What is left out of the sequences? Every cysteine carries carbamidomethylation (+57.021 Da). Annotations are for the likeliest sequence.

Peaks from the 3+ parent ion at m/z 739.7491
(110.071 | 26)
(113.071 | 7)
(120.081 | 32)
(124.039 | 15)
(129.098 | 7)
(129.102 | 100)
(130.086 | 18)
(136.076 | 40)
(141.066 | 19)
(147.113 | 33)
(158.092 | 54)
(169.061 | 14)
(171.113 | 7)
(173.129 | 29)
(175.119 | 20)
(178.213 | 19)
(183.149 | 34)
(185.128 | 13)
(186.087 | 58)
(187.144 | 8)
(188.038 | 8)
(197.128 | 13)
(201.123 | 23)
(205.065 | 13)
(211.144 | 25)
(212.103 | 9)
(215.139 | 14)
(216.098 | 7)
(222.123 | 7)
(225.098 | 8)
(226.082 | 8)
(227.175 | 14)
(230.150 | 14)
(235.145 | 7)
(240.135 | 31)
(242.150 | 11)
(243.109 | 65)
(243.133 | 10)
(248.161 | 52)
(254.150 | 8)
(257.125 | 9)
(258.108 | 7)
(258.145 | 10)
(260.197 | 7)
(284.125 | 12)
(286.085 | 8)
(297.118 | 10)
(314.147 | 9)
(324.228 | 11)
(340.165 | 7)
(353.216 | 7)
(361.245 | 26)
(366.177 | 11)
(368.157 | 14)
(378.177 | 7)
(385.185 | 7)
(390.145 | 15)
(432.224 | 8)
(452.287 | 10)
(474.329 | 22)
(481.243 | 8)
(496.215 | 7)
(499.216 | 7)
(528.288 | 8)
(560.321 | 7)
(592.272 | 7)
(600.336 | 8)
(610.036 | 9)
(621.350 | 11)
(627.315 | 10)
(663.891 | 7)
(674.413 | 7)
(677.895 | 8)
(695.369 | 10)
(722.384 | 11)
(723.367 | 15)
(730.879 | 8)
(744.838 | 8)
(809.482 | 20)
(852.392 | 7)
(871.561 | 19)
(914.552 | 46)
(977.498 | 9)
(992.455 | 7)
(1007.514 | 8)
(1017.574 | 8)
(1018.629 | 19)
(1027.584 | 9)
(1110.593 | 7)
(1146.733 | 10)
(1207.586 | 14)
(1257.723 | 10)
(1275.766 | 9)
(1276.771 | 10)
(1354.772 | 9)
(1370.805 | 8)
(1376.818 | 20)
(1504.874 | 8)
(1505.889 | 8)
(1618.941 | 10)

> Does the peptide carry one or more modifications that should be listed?
Yes, it is modified: oxidation on M4.

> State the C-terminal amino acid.
K = lysine.

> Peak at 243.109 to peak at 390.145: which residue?
With a residue mass of 147.035, methionine (M) with oxidation matches the gap of 147.036.

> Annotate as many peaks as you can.
147.113 y1
248.161 y2
361.245 y3
474.329 y4
871.561 y8
1018.629 y9
1146.733 y10
1275.766 y11
1376.818 y12
1504.874 y13
809.482 y14^2+
914.552 y16^2+
186.087 b2
243.109 b3
390.145 b4
129.102 y1-H2O
130.086 y1-NH3
230.150 y2-H2O
169.061 b2-NH3
225.098 b3-H2O
226.082 b3-NH3
1007.514 b10-CH4SO
158.092 a2
324.228 PIL internal
432.224 FGNL internal
452.287 PILQ internal
120.081 imm F
1276.771 y11 isotope
1505.889 y13 isotope

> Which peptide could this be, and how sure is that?
NAGM(ox)PILQTEKFGNLILITK
Match confidence: 99%

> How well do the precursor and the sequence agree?
We calculate m/z 739.7486, so the error is +0.7 ppm.

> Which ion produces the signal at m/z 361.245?
m/z 361.245, ion y3, the last 3 residues (ITK), charge 1+.

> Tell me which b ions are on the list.
b2, b3 and b4.

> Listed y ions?
y1, y2, y3, y4, y8, y9, y10, y11, y12, y13, y14 and y16.